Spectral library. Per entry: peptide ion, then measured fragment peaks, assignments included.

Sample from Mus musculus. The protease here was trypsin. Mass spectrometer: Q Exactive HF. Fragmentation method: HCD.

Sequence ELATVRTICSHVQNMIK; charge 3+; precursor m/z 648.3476
101.071		21.16 = imm. Q
102.056		31.34 = a1
104.053		36.27 = imm. M
110.072		65.26 = imm. H
120.081		47.55
129.103		66.79 = y1-H2O
130.087		56.04 = y1-NH3
136.076		46.71
143.118		12.34
147.113		84.45 = y1
159.077		11.74
197.128		24.64
199.181		14.05
200.140		21.80
203.102		22.58
215.139		100.00 = a2
226.119		13.94
243.134		18.48 = b2
249.124		12.65
260.197		19.52 = y2
462.730		15.56
511.256		90.30
583.311		17.01
597.308		12.70 = b11-H2O^2
604.328		18.21
606.314		13.44 = b11^2
620.352		11.74
627.881		16.16
633.344		21.77 = y5
642.344		46.23 = prec-H2O^3
642.677		70.95 = prec-NH3^3
655.843		21.81 = b12^2
685.396		19.07
697.358		17.96
699.380		18.19
705.875		12.69
711.362		25.92 = b13-NH3^2
719.882		15.29 = b13^2
720.379		16.06 = b13^2+i
720.898		17.01
721.356		16.14
732.411		29.49 = y6
749.382		49.89
756.402		55.67 = y13-NH3^2
763.397		12.32
767.896		32.81 = b14-H2O^2
768.393		34.45 = b14-NH3^2
776.897		56.98 = b14^2
778.412		20.20
815.434		24.29 = y14^2
818.404		12.17
833.430		14.17
842.419		33.87 = b15^2
850.952		66.84 = y15^2
854.447		16.71
862.948		13.30
869.484		22.63
890.941		13.73
924.451		27.31
968.524		14.71
983.538		29.57
1021.504		18.09
1074.559		14.81 = b10
1093.533		18.13
Estimated probability: 0.99

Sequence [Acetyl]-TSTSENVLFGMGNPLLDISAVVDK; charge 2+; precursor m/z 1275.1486
129.102		3.04 = y1-H2O
130.086		2.64 = y1-NH3
147.113		8.67 = y1
262.140		20.86 = y2
314.134		9.33 = b3-H2O
331.125		4.70 = internal-SEN
332.146		9.30 = b3
361.208		29.91 = y3
383.156		7.31
401.167		16.71 = b4-H2O
419.178		9.34 = b4
430.194		3.02 = internal-SENV
432.173		3.31 = internal-TSEN
439.256		5.88 = internal-PLLD
460.277		13.54 = y4
512.199		2.43
519.204		5.89
530.210		21.09 = b5-H2O
531.223		4.50
531.315		7.53 = y5
543.280		2.79
548.220		8.80 = b5
552.340		2.52 = internal-PLLDI
601.250		3.57
618.356		21.34
626.237		3.94
644.239		5.05
645.233		4.31 = b6-NH3
662.262		20.53 = b6
714.332		2.14
716.312		3.70
725.311		4.31
726.299		3.14
731.448		10.01
733.333		3.89 = a7
743.321		8.00 = b7-H2O
744.309		8.85 = b7-NH3
761.332		100.00 = b7
798.382		2.63
809.479		3.65
830.420		2.79
846.457		15.08 = y8
856.408		3.06 = b8-H2O
857.393		5.34 = b8-NH3
874.416		16.36 = b8
911.467		2.21
945.451		2.30
959.544		6.18 = y9
980.538		2.33
1004.461		2.35 = b9-NH3
1021.488		5.75 = b9
1022.475		2.34
1023.573		2.17
1058.537		2.74
1061.479		2.42 = b10-NH3
1078.506		5.43 = b10
1169.679		29.61 = y11
1283.725		7.37 = y12
1340.745		25.61 = y13
1471.784		5.79 = y14
1528.808		29.88 = y15
1675.877		15.89 = y16
1788.967		11.44 = y17
1790.936		4.76
Estimated probability: 0.99

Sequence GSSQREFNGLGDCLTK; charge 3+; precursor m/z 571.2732
101.071		15.37 = imm. Q
102.056		16.88 = imm. E
110.072		38.78
117.066		16.14 = a2
120.081		50.13 = imm. F
129.066		6.21
129.102		42.42 = y1-H2O
130.086		23.93 = y1-NH3
136.076		51.48
141.102		10.13
143.118		11.17
145.061		16.45 = b2
147.113		39.94 = y1
156.077		27.94
157.134		24.70
159.091		10.65
169.098		10.34
185.129		17.75
186.124		43.93
197.129		7.26
199.180		18.42
201.124		6.90
214.119		15.05
219.149		6.53
233.166		7.23
239.151		7.91
248.161		25.67 = y2
261.160		7.24
267.146		7.33
276.065		6.78 = internal-GDC
382.688		12.40
391.206		6.12
464.257		15.20 = y4
488.249		6.53
499.316		7.42
516.250		13.55 = b5
554.264		6.99
579.287		7.81 = y5
618.299		9.21 = y6-H2O
636.304		100.00 = y6
645.295		10.74 = b6
662.303		7.45
668.838		6.69
669.339		8.49
697.361		7.50
732.367		7.73 = y7-NH3
741.366		8.47
749.395		11.85 = y7
750.388		6.30
757.832		6.67
758.325		8.19
775.869		9.57 = y14-NH3^2
780.403		18.23
784.379		20.23 = y14^2
792.357		12.59 = b7
806.411		30.47 = y8
809.394		6.42
819.385		6.72 = y15-NH3^2
880.394		6.23
906.409		8.11 = b8
920.449		8.74 = y9
921.435		13.18
946.408		6.01 = b9-NH3
963.428		19.81 = b9
Estimated probability: 0.99

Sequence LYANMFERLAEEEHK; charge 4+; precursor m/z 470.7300
102.055		25.78 = imm. E
104.053		24.06 = imm. M
110.072		22.44 = imm. H
120.081		100.00 = imm. F
129.102		15.93 = y1-H2O
130.087		12.95 = y1-NH3
136.076		84.91 = imm. Y
141.066		4.33
147.113		18.65 = y1
158.093		4.71
159.091		8.26
167.082		5.37
169.061		4.19
175.119		16.22
186.087		10.94
207.113		15.30 = y3^2
235.107		5.50
239.626		6.98
244.166		6.43
249.125		7.28
249.160		23.85 = a2
251.151		4.39
259.139		5.79
266.161		4.99 = y2-H2O
276.166		13.02
277.119		8.16
277.156		5.36 = b2
284.171		9.02 = y2
305.669		5.63
314.674		35.03
330.175		4.24
347.203		49.66
361.189		5.41
388.208		8.29
417.733		10.29
478.245		71.29
485.267		7.90
499.265		50.83
523.307		10.58
541.311		6.95
547.792		4.12
557.269		20.32
569.788		6.27 = b9^2
570.786		14.73 = y9^2
589.277		17.42
607.287		54.30
619.319		6.81
628.348		17.66
644.320		20.00 = y10^2
656.337		53.76
688.377		4.14
709.842		15.98 = y11^2
736.401		5.23
754.357		17.03
758.351		6.35 = y12-NH3^2
766.862		15.80 = y12^2
775.409		7.50
802.381		8.14 = y13^2
803.405		30.52
817.421		4.28
904.464		4.89
932.448		24.35
1004.467		4.33
1249.555		4.16
Estimated probability: 0.99

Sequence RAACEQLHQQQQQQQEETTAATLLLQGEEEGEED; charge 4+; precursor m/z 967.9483
102.056		37.73 = imm. E
134.045		23.04 = y1
187.071		38.09 = internal-GE
204.087		14.06
241.081		19.09 = internal-EE-H2O
245.077		100.00 = y2-H2O
259.092		23.04 = internal-EE
263.087		46.17 = y2
298.104		23.55 = internal-GEE-H2O
316.114		32.15 = internal-GEE
427.149		16.87
445.159		13.09 = internal-GEEE
631.228		11.50
645.638		12.91 = b16^3
645.970		18.39 = b16^3+i
647.311		19.67 = b11^2
688.650		14.92 = b17^3
711.339		20.17 = b12^2
711.849		12.76
722.671		14.11
744.010		35.00
750.011		25.16
750.344		39.60
773.691		58.86
775.370		26.63 = b13^2
803.712		12.41
819.383		11.54
825.393		14.35
831.054		24.67
837.053		14.92 = b22^3
837.388		26.89 = b22^3+i
839.404		27.78 = b14^2
840.422		35.33
868.757		14.46
869.084		30.41
869.407		24.69
893.301		11.98 = y8
903.426		22.61 = b15^2
950.469		11.50
953.462		36.29
959.459		13.16
963.126		11.92
1012.503		13.06
1032.470		33.53 = b17^2
1074.492		11.52 = b18-NH3^2
1082.987		14.50 = b18^2
1124.500		18.27 = b19-H2O^2
1133.523		12.15 = b19^2
1134.494		16.97
1160.534		15.48 = b20-NH3^2
1169.036		12.59 = b20^2
1169.530		24.47 = b20^2+i
1170.551		12.20
1204.559		28.98 = b21^2
1246.078		50.13 = b22-H2O^2
1255.083		18.39 = b22^2
1255.575		33.48 = b22^2+i
1302.610		25.36 = b23-H2O^2
1311.632		22.33 = b23^2
1312.117		30.41
1368.183		35.84
1368.662		51.38
1424.705		20.25 = b25^2
1489.734		13.55
Estimated probability: 0.99